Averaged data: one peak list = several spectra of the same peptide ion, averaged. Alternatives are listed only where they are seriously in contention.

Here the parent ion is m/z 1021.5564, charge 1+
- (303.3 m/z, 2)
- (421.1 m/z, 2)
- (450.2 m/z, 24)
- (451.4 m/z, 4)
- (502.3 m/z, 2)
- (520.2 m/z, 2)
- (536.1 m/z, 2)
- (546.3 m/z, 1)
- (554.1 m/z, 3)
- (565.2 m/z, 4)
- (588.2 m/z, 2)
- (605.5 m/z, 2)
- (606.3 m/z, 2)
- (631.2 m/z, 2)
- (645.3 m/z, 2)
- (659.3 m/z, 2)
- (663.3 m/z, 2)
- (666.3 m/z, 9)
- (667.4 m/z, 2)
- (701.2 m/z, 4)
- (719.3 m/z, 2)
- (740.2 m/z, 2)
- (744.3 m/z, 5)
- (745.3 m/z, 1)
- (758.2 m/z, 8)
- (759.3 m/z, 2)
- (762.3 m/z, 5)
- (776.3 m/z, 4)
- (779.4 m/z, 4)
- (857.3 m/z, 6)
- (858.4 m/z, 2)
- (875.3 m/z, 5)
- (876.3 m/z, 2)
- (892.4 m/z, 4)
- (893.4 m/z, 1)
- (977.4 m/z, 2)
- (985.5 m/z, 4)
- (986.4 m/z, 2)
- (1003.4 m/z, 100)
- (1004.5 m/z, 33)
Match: ELITDFGVK [99%]
PTMs: none
Chemical formula: C47H76N10O15
Theoretical neutral mass: 1020.5492 Da
Explained intensity: 56%
Cleavages seen: 5 of 8
From protein: Purine nucleoside phosphorylase DeoD-type (deoD, P0ABP8)
Protein positions: 76-84
Species: Escherichia coli
Order taken from the database: F6-K9
Matched peaks:
- (303.3 m/z, 2) (unassigned)
- (421.1 m/z, 2) (unassigned)
- (450.2 m/z, 24) (y4)
- (451.4 m/z, 4) (y4+i)
- (502.3 m/z, 2) (unassigned)
- (520.2 m/z, 2) (unassigned)
- (536.1 m/z, 2) (unassigned)
- (546.3 m/z, 1) (unassigned)
- (554.1 m/z, 3) (unassigned)
- (565.2 m/z, 4) (y5)
- (588.2 m/z, 2) (unassigned)
- (605.5 m/z, 2) (unassigned)
- (606.3 m/z, 2) (unassigned)
- (631.2 m/z, 2) (unassigned)
- (645.3 m/z, 2) (unassigned)
- (659.3 m/z, 2) (unassigned)
- (663.3 m/z, 2) (unassigned)
- (666.3 m/z, 9) (y6)
- (667.4 m/z, 2) (y6+i)
- (701.2 m/z, 4) (unassigned)
- (719.3 m/z, 2) (unassigned)
- (740.2 m/z, 2) (unassigned)
- (744.3 m/z, 5) (unassigned)
- (745.3 m/z, 1) (unassigned)
- (758.2 m/z, 8) (unassigned)
- (759.3 m/z, 2) (unassigned)
- (762.3 m/z, 5) (unassigned)
- (776.3 m/z, 4) (unassigned)
- (779.4 m/z, 4) (y7)
- (857.3 m/z, 6) (unassigned)
- (858.4 m/z, 2) (unassigned)
- (875.3 m/z, 5) (unassigned)
- (876.3 m/z, 2) (unassigned)
- (892.4 m/z, 4) (y8)
- (893.4 m/z, 1) (y8+i)
- (977.4 m/z, 2) (unassigned)
- (985.5 m/z, 4) (unassigned)
- (986.4 m/z, 2) (unassigned)
- (1003.4 m/z, 100) (parent-H2O)
- (1004.5 m/z, 33) (unassigned)

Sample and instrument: The sample was sourced from Escherichia coli. Fragmentation type: CID. Low-resolution MS/MS; allow 0.5 m/z on fragment masses.